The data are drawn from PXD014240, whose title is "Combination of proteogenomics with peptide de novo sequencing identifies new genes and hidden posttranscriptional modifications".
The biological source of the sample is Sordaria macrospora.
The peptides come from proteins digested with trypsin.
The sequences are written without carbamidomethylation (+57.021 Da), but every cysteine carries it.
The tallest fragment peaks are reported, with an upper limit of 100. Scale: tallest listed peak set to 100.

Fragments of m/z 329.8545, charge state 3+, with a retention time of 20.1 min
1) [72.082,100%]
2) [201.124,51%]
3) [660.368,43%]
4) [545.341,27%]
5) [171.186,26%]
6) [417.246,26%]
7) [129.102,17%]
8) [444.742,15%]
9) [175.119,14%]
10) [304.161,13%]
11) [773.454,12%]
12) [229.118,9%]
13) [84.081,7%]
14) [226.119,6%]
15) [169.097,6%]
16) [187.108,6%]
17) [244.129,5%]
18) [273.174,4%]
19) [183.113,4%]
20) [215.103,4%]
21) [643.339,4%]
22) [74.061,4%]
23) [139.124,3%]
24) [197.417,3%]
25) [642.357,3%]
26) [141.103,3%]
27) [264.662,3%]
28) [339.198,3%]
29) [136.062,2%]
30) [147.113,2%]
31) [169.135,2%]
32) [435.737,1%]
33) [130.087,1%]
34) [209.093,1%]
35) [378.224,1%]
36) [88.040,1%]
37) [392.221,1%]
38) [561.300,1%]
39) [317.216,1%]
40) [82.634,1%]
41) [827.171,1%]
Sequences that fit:
  VDLDKIER, secure
Molecular formula: C42H74N12O15 | Mass error: +2.0 ppm | Intensity explained: 80% | Backbone bonds with an ion: 7 of 7 | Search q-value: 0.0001 | Organism: Sordaria macrospora | Observed mass: 986.542 Da
Identified fragments: imm. V = 72.082; DL-CO internal = 201.124; y5 = 660.368; y4 = 545.341; y3 = 417.246; y7(2+) = 444.742; y1 = 175.119; y2 = 304.161; y6 = 773.454; DL internal = 229.118; imm. K-NH3 = 84.081; a2 = 187.108; DK internal = 244.129; y4(2+) = 273.174; b2 = 215.103; y5-NH3 = 643.339; y5-H2O = 642.357; y4-NH3(2+) = 264.662; y7-H2O(2+) = 435.737; y6-H2O(2+) = 378.224; imm. D = 88.040